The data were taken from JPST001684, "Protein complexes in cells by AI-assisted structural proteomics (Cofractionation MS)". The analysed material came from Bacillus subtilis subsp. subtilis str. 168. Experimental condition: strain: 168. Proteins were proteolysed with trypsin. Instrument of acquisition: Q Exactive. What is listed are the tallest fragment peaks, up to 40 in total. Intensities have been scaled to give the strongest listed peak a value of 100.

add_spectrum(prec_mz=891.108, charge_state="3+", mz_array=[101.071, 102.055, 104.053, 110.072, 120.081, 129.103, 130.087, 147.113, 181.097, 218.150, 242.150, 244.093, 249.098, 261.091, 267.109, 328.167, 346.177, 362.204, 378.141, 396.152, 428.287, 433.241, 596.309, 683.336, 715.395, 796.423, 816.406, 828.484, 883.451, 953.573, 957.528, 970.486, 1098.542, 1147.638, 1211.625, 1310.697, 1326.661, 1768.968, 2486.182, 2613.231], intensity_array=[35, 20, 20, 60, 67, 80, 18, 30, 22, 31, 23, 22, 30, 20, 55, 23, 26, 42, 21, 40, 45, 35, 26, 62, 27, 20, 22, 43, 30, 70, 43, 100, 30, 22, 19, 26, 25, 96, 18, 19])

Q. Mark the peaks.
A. 147.113 y1+, 362.204 y4+, 433.241 y5+, 596.309 y6+, 683.336 y7+, 796.423 y8+, 883.451 y9+, 970.486 y10+, 1098.542 y11+, 1211.625 y12+, 1326.661 y13+, 715.395 b7+, 828.484 b8+, 957.528 b9+, 129.103 y1-H2O+, 130.087 y1-NH3+, 101.071 immonium Q, 102.055 immonium E, 104.053 immonium M

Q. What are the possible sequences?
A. GSIKDTLIEMEQDLQSSISYAGGTK - confident

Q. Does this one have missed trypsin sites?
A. The peptide has 1, after K4.